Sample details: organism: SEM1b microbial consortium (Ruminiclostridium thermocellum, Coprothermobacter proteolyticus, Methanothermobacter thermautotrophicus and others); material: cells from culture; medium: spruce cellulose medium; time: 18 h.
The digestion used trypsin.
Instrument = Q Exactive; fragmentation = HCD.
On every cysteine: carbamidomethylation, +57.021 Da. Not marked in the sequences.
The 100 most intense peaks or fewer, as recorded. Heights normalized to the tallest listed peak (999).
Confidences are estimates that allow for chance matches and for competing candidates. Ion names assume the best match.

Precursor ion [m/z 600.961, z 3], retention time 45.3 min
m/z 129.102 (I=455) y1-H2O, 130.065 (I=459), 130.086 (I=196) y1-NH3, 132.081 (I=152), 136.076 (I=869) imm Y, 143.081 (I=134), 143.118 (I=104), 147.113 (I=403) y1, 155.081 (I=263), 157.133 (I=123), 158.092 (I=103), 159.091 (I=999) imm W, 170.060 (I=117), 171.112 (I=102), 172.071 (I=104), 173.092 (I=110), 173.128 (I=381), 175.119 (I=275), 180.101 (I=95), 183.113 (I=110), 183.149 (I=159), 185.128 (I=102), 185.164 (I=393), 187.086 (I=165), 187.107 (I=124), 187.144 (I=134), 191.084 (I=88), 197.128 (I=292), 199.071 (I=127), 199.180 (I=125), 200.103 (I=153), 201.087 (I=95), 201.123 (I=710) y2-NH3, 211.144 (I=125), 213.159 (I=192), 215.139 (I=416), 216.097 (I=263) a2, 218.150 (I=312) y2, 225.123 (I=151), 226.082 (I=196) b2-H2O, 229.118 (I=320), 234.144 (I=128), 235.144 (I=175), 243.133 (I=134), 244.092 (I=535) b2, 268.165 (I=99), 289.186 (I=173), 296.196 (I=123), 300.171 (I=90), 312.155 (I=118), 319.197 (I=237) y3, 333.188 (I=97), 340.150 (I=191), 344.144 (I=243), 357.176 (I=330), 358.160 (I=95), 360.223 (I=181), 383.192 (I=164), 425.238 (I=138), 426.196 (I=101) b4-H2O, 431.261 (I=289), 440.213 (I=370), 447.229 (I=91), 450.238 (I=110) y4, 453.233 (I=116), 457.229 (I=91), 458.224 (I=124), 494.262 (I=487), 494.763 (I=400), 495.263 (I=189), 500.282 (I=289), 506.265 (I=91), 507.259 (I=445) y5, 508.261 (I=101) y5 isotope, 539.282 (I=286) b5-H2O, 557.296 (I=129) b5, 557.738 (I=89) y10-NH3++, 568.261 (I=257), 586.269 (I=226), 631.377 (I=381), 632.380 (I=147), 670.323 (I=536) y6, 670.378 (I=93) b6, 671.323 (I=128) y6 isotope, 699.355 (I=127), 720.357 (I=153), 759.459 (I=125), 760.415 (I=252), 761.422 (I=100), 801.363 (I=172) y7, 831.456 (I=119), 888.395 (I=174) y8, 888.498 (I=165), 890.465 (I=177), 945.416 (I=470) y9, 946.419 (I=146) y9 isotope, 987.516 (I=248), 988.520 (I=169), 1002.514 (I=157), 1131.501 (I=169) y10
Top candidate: NEVTILWGSMYGMTAK
ID confidence: high, 99%
PTMs: none
Formula: C80H125N19O24S2
Bonds covered: 12 of 15
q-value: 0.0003
Source protein: Flavorubredoxin (SAMN05660923_02885, A0A1H3EFA0)
Organism: Tepidimicrobium xylanilyticum
Neutral mass: 1799.861 Da
Probably co-isolated: ELDLDIVGNAESIAAAAK/3 at m/z 600.65, with b2 243.133, y3 289.186, b3 358.160, y4 360.223, y5 431.261, b5 586.269, y7 631.377, b6 699.355, y8 760.415, y9 831.456, y11 1002.514